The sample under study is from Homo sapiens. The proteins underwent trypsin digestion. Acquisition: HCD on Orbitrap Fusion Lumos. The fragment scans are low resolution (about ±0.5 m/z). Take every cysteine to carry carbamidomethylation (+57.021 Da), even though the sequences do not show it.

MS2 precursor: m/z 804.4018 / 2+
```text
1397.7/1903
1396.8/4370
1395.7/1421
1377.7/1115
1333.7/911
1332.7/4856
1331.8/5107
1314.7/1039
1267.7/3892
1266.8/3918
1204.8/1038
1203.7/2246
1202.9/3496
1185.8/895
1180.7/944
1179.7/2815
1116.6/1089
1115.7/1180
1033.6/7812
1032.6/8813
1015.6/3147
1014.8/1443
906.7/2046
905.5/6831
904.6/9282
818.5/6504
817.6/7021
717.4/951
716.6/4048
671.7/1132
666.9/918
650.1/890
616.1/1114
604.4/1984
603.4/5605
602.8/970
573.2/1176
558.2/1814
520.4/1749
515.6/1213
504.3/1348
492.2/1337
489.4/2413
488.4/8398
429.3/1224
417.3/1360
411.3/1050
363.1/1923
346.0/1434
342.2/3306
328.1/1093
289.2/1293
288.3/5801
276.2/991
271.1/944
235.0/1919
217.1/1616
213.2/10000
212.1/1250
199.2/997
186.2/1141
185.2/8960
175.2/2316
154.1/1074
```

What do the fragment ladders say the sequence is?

Converting the precursor at m/z 804.4018 (2+) to neutral mass gives 1606.789 Da.

y series from the C-terminal end, starting value H2O + H+ (19.018):
y1 175.2: +156.2 = R
y2 288.3: +113.1 = L/I
y3 417.3: +129.0 = E
y4 488.4: +71.1 = A
y5 603.4: +115.0 = D
y6 716.6: +113.2 = L/I
y7 817.6: +101.0 = T
y8 904.6: +87.0 = S
y9 1032.6: +128.0 = K/Q
y10 1179.7: +147.1 = a gap consistent with F, or M(+15.99)
y11 1266.8: +87.1 = S
y12 1395.7: +128.9 = E
MH+ - last y ion: 212.1 = a mass that would fit D + P, or L/I + V

b fragments, read from the N-terminus, starting with one proton (1.007):
b2 213.2: +212.2 = a mass that would fit D + P, or L/I + V
b3 342.2: +129.0 = E
b4 429.3: +87.1 = S

So far the sequence reads [212.2]ES[147.1](K/Q)STLDAELR, with masses in place of the unread parts. I and L are not distinguished.

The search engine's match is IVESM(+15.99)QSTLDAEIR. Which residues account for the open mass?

212.2 Da is IV, whose residues add up to 212.152.
147.1 Da is M(+15.99), whose residues add up to 147.035.
Its calculated mass is 1606.787 Da, and the precursor gives 1606.789.

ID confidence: 99%
What each peak is: 175.2 y1 +R, 288.3 y2 +I, 417.3 y3 +E, 488.4 y4 +A, 603.4 y5 +D, 716.6 y6 +L, 817.6 y7 +T, 904.6 y8 +S, 1032.6 y9 +Q, 1179.7 y10 +M(+15.99), 1266.8 y11 +S, 1395.7 y12 +E, 213.2 b2 +IV, 342.2 b3 +E, 429.3 b4 +S, 1377.7 y12-18, 411.3 b4-18, 185.2 a2, 489.4 y4 iso1, 604.4 y5 iso1, 717.4 y6 iso1, 905.5 y8 iso1, 1180.7 y10 iso1, 1267.7 y11 iso1